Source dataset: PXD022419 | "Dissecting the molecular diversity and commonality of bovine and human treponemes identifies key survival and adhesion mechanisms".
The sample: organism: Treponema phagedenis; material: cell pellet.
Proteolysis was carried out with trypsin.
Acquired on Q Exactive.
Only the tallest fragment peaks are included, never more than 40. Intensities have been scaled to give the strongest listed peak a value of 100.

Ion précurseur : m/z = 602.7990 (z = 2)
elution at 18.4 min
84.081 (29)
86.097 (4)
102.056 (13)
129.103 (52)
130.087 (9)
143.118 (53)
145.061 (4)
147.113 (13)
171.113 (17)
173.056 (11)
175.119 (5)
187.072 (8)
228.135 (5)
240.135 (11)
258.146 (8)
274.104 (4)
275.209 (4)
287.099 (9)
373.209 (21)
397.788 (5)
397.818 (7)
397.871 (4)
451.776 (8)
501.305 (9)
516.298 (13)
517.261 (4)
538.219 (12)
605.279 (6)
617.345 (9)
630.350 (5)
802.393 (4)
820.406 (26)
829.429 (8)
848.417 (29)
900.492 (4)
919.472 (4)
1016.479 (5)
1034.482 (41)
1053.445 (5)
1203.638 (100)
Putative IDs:
1. AVGESMEKPEK [very strong]
Modified residues: none
Molecular formula: C50H85N13O19S
Theoretical neutral mass: 1203.5805 Da
Precursor error: +2.4 ppm
Matched intensity: 53%
Bonds covered: 7 of 10
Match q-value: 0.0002
Protein match: UDP-glucose 4-epimerase (galE, A0AAE6IVK3)
Observed mass: 1203.583 Da
Order taken from the database: A1-V2, S5-M6, P9-E10
Fragment assignments:
ion	m/z
imm. K-NH3	84.081
imm. E	102.056
y1-H2O	129.103
y1-NH3	130.087
a2	143.118
y1	147.113
b2	171.113
b3	228.135
y2-H2O	258.146
internal GES	274.104
y3	373.209
y4	501.305
y5	630.350
y7	848.417
y9-H2O	1016.479
y9	1034.482